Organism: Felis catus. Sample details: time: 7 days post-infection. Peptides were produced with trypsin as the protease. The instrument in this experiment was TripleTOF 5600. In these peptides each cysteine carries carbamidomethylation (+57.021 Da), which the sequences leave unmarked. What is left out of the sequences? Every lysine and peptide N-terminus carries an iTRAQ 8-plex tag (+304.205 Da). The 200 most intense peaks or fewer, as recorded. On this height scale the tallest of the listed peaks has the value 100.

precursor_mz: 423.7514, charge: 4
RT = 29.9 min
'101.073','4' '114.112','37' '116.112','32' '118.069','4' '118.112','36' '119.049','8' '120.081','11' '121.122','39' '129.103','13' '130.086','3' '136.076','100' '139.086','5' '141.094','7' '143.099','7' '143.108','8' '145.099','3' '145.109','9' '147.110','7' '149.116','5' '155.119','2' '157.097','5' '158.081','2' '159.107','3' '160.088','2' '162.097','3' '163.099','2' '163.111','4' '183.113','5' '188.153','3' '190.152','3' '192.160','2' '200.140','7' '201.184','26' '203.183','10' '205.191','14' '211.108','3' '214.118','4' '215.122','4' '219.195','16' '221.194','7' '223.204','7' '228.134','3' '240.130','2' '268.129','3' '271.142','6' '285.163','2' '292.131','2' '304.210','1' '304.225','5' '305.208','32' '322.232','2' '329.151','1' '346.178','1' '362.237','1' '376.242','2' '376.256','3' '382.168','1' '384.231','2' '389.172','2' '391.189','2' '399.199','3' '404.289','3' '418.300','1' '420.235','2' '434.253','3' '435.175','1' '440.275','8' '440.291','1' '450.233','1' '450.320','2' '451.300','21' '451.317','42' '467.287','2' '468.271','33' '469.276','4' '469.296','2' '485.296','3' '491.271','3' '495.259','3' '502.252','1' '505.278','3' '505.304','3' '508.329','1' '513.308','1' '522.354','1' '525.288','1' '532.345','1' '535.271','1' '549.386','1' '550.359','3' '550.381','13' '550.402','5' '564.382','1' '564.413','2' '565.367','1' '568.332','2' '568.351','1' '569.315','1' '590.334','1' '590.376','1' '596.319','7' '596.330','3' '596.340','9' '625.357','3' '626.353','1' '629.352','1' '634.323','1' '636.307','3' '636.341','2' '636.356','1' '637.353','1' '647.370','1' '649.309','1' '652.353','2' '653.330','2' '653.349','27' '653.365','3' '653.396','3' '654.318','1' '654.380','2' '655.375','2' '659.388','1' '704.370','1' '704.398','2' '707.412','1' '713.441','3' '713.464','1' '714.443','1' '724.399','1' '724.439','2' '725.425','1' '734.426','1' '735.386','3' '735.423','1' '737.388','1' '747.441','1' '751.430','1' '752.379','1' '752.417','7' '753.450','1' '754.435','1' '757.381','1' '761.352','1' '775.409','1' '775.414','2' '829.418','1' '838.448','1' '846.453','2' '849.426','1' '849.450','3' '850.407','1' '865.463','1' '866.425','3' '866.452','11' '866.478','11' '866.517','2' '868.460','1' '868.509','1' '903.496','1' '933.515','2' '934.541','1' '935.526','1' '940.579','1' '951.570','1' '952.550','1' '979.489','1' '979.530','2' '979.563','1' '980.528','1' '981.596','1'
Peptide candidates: {"YQGVNLYVK": "99%"}
Molecular formula: C65[13C]14H126N18[15N]2O20 | Calculated mass: 1690.9868 Da | Precursor error: -6.1 ppm | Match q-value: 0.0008 | Measured neutral mass: 1690.976 Da | Order not fixed by the main ion series: none
Peaks accounted for:
reporter ion: 114.11
reporter ion: 116.11
reporter ion: 118.11
reporter ion: 121.12
imm. Y: 136.08
cleaved tag: 305.21
a1: 440.28
y1: 451.32
b1: 468.27
b1 M+1: 469.28
y2: 550.38
a2: 568.33
b2: 596.33
a3: 625.36
b3: 653.35
y3: 713.44
y3 M+1: 714.44
b4-NH3: 735.39
b4: 752.42
b5-NH3: 849.43
b5: 866.45